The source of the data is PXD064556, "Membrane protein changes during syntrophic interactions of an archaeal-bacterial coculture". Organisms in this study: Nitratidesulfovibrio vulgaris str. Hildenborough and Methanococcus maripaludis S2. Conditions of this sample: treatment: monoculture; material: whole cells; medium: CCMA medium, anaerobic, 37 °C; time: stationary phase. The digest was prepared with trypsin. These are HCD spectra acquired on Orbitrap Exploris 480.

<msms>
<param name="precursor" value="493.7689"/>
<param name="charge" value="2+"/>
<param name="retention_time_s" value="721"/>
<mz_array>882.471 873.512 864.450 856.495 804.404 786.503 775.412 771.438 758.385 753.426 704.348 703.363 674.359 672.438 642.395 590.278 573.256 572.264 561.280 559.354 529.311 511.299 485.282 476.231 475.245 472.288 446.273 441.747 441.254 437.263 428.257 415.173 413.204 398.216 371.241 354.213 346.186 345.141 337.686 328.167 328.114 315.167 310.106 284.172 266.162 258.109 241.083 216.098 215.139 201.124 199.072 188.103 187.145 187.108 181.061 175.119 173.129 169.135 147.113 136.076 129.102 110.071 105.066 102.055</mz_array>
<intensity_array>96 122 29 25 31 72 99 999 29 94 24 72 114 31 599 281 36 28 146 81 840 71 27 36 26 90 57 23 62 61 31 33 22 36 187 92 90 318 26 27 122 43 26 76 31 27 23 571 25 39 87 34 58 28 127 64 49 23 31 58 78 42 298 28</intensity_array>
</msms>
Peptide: SQEIGTPVR
Confidence: very strong
Modified residues: none; Formula: C41H71N13O15; Calculated monoisotopic mass: 985.5193 Da; Mass error: +4.0 ppm; Backbone bonds with an ion: 6 of 8; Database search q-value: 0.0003; Observed mass: 985.523 Da
Peak labels: 102.055 (E immonium), 175.119 (y1), 188.103 (a2), 199.072 (b2-NH3), 216.098 (b2), 258.109 (internal-QE), 328.114 (b3-NH3), 345.141 (b3), 354.213 (y3-NH3), 371.241 (y3), 472.288 (y4), 511.299 (y5-H2O), 529.311 (y5), 642.395 (y6), 753.426 (y7-H2O), 771.438 (y7), 882.471 (y8-NH3)
Likely also present: KGTSTDITLYNHK (3+), giving 147.113 (y1), 284.172 (y2), 398.216 (y3), 561.280 (y4), 590.278 (b6), 674.359 (y5), 703.363 (b7), 775.412 (y6)